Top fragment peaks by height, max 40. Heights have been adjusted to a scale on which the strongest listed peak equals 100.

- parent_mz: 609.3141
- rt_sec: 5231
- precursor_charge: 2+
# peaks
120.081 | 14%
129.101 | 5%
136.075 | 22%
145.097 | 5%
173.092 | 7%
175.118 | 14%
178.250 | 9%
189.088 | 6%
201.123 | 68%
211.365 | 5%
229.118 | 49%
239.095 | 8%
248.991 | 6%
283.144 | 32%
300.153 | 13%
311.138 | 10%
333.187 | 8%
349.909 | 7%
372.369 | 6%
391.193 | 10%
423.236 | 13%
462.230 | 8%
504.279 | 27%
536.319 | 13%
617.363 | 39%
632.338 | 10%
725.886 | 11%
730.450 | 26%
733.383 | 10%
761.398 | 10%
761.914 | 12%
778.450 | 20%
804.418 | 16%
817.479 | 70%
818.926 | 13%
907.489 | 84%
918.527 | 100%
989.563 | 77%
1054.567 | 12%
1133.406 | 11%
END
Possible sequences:
1) YFEEIIFTR - confident
Modifications: none | Chemical formula: C59H84N12O16 | Mass error: +0.7 ppm | Matched intensity: 26% | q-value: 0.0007 | Neutral mass: 1216.614 Da
Assignments: immonium F = 120.081; immonium Y = 136.075; y1 = 175.118; a2 = 283.144; b2 = 311.138; y3 = 423.236; y4 = 536.319; y6 = 778.450; y7 = 907.489; y8 = 1054.567

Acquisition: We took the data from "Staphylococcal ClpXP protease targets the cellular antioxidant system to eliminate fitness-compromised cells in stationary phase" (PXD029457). Organism of origin: Staphylococcus aureus. The peptides come from proteins digested with trypsin. The instrument used was Orbitrap Fusion Lumos.